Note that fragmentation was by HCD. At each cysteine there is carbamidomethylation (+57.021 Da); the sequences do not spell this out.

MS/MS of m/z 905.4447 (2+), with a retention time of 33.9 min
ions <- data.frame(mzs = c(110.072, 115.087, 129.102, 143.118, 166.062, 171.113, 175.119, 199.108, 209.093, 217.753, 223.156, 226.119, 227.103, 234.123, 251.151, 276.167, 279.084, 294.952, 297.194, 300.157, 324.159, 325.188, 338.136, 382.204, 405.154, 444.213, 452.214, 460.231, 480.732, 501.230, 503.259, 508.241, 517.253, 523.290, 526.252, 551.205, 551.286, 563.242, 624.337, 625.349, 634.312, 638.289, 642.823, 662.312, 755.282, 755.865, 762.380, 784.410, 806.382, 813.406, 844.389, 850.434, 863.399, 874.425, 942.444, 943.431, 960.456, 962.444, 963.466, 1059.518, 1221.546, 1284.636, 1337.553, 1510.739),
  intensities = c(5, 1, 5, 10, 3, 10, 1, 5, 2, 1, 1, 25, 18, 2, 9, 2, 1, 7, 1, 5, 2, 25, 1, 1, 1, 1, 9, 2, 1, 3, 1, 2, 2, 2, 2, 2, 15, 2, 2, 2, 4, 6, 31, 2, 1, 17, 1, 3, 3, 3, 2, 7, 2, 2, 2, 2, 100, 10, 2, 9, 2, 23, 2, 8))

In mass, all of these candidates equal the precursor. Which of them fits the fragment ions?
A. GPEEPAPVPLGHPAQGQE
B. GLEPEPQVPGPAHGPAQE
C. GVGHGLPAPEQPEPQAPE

Result: B, GLEPEPQVPGPAHGPAQE. Match counts for b and y ions: 2 for A, 16 for B and 1 for C.

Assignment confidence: near certain, 99%
Ion assignments: 110.07 (imm(H)) | 143.12 (a2) | 171.11 (b2) | 199.11 (int(EP-CO)) | 209.09 (int(EP-H2O)) | 226.12 (int(PQ)) | 227.10 (int(EP)) | 300.16 (b3) | 324.16 (int(PEP)) | 325.19 (int(PQV)) | 444.21 (y4) | 452.21 (int(PEPQ)) | 460.23 (int(PGPAH)) | 480.73 (y10^2) | 501.23 (y5) | 508.24 (b5-H2O) | 517.25 (int(PGPAHG)) | 526.25 (b5) | 551.29 (int(PEPQV)) | 634.31 (y13-NH3^2) | 638.29 (y6) | 642.82 (y13^2) | 755.87 (y15^2) | 806.38 (y8) | 850.43 (b8) | 863.40 (y9) | 942.44 (y10-H2O) | 943.43 (y10-NH3) | 960.46 (y10) | 1059.52 (y11) | 1284.64 (y13) | 1510.74 (y15)